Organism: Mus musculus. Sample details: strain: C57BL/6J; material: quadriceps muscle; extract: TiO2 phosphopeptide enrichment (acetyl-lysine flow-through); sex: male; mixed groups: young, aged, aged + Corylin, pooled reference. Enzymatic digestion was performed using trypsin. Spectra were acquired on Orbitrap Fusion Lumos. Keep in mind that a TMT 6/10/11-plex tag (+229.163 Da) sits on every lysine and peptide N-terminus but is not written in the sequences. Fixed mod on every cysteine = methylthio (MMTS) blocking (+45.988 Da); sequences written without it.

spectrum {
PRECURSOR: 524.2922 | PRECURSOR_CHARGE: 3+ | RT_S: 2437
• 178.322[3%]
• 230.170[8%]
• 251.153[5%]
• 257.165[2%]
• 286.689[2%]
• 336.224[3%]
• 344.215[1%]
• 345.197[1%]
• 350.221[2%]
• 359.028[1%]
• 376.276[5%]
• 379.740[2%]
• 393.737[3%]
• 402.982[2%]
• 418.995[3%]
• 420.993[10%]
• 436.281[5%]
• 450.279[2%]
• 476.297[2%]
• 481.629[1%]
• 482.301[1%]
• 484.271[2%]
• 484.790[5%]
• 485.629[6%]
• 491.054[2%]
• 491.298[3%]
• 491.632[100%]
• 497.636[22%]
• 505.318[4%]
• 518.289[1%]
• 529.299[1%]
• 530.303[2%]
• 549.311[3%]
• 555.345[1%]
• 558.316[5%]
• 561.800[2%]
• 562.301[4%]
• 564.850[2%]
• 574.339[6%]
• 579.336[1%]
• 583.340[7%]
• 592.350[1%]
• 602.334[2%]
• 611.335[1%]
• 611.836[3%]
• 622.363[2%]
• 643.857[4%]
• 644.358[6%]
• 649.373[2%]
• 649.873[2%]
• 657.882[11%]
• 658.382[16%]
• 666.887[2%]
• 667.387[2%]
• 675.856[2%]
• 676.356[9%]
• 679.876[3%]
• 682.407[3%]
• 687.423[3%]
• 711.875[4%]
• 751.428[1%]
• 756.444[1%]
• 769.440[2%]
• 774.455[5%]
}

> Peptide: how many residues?
9 residues.

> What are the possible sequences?
DRVVSLS(+79.97)EK - 0.98

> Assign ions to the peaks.
ion	m/z
y1	376.276
y2	505.318
b1	345.197
b2^2	251.153
b4^2	350.221
b5^2	393.737
b6^2	450.279
y3-H3PO4	574.339
y4-H3PO4	687.423
y4-H3PO4^2	344.215
y5-H3PO4	774.455
y8-H3PO4^2	564.850
b2-NH3	484.271
b3-NH3	583.340
b4-NH3	682.407
b5-NH3	769.440
b7-H3PO4^2	484.790
b8-H3PO4^2	549.311
prec-H3PO4^3	491.632
prec-H2O^3	518.289
whole tag	230.170

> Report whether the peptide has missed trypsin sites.
Yes, 1; the enzyme did not cut after R2.

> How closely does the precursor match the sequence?
Compared with the calculated m/z (524.2917), the error amounts to +0.9 ppm.

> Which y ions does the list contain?
y1 and y2.

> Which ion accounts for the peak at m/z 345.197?
The ion b1 accounts for m/z 345.197: the first residue (D), charge 1+.